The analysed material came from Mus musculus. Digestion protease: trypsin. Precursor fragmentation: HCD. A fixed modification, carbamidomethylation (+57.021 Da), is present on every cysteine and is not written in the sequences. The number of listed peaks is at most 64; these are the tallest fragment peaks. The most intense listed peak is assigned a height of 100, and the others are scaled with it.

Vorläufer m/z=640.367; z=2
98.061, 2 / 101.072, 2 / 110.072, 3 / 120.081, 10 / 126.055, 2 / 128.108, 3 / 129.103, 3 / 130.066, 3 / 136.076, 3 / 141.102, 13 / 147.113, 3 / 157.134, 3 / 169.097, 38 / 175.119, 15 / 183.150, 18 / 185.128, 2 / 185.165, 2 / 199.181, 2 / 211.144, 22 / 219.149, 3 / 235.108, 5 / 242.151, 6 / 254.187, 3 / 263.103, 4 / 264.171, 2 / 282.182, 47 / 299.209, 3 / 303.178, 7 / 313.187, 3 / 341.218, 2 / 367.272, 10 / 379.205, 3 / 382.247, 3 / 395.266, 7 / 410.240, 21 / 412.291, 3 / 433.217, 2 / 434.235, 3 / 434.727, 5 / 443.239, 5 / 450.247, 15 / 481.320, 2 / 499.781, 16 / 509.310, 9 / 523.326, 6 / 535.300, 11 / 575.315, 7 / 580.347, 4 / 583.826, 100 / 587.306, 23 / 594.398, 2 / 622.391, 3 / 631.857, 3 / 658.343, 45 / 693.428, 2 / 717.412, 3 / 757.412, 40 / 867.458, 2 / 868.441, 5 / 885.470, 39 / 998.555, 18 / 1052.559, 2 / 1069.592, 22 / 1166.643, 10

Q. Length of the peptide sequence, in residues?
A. Number of residues: 11.

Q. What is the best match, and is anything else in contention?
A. IPALQVAHFQR
Probability: 0.99
Other contenders: nothing close

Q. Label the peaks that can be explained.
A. 175.119 (y1), 303.178 (y2), 450.247 (y3), 587.306 (y4), 658.343 (y5), 757.412 (y6), 379.205 (y6++), 885.470 (y7), 443.239 (y7++), 998.555 (y8), 499.781 (y8++), 1069.592 (y9), 535.300 (y9++), 1166.643 (y10), 583.826 (y10++), 211.144 (b2), 282.182 (b3), 395.266 (b4), 523.326 (b5), 622.391 (b6), 693.428 (b7), 433.217 (y3-NH3), 868.441 (y7-NH3), 434.727 (y7-NH3++), 1052.559 (y9-NH3), 575.315 (y10-NH3++), 264.171 (b3-H2O), 183.150 (a2), 254.187 (a3), 367.272 (a4), 594.398 (a6), 631.857 (precursor-NH3++), 141.102 (internal-PA-CO), 157.134 (internal-AL-CO), 169.097 (internal-PA), 185.128 (internal-AL), 242.151 (internal-LQ), 313.187 (internal-ALQ), 341.218 (internal-LQV), 410.240 (internal-PALQ), 509.310 (internal-PALQV), 580.347 (internal-PALQVA), 101.072 (Imm-Q), 110.072 (Imm-H), 120.081 (Imm-F)

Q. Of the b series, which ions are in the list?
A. b2, b3, b4, b5, b6 and b7.

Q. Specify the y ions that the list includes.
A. y1, y2, y3, y4, y5, y6, y7, y8, y9 and y10.

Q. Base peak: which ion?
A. m/z 583.826 is assigned as y10++, that is, the last 10 residues (PALQVAHFQR), charge 2+.